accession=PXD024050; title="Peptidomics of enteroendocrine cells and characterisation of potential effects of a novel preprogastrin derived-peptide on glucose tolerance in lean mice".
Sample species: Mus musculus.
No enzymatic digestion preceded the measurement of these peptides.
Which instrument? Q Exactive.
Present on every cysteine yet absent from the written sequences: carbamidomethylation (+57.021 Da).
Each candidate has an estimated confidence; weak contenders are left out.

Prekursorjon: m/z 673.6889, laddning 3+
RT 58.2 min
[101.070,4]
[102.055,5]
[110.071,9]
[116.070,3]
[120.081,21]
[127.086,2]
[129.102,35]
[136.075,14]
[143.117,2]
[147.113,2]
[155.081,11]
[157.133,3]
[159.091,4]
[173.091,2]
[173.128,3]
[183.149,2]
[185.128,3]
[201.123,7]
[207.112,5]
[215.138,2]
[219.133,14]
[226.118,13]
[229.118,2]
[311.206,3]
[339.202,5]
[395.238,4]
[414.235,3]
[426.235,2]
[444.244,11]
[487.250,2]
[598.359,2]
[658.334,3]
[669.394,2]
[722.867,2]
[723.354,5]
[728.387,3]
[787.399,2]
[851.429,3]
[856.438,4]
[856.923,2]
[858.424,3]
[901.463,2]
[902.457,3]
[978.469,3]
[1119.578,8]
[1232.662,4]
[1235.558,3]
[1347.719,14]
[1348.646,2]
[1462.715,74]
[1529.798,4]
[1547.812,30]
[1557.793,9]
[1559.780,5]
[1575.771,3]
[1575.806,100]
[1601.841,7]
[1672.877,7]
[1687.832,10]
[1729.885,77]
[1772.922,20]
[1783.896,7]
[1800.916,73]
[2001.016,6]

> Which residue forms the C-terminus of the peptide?
Serine [S].

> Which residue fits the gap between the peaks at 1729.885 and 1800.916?
Spacing 71.031 -> alanine (A), residue mass 71.037.

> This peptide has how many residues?
21 residues long.

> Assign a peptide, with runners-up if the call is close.
#1 KVADALANAAGHLDDLPGALS (0.99)

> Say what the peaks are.
1575.806 (b16), 1729.885 (b18), 1462.715 (b15), 1800.916 (b19), 1547.812 (a16), 1772.922 (a19), 1347.719 (b14), 219.133 (y2), 226.118 (internal PGA), 155.081 (internal PG), 444.244 (y5), 1557.793 (b16-H2O), 110.071 (immonium H), 1119.578 (b12), 1672.877 (b17), 1783.896 (b19-NH3), 201.123 (y2-H2O), 339.202 (internal LPGA), 723.354 (b15-NH3²⁺), 1232.662 (b13), 856.438 (b18-H2O²⁺), 157.133 (internal AL-CO), 414.235 (b4), 185.128 (internal AL), 426.235 (y5-H2O), 127.086 (internal PG-CO), 669.394 (b7), 722.867 (b15-H2O²⁺), 229.118 (internal LD), 598.359 (b6), 856.923 (b18-NH3²⁺)

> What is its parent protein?
Alpha globin 1 (Hba-a1, Q91VB8), residues 62 to 82 (other genes whose proteins hold it: 5).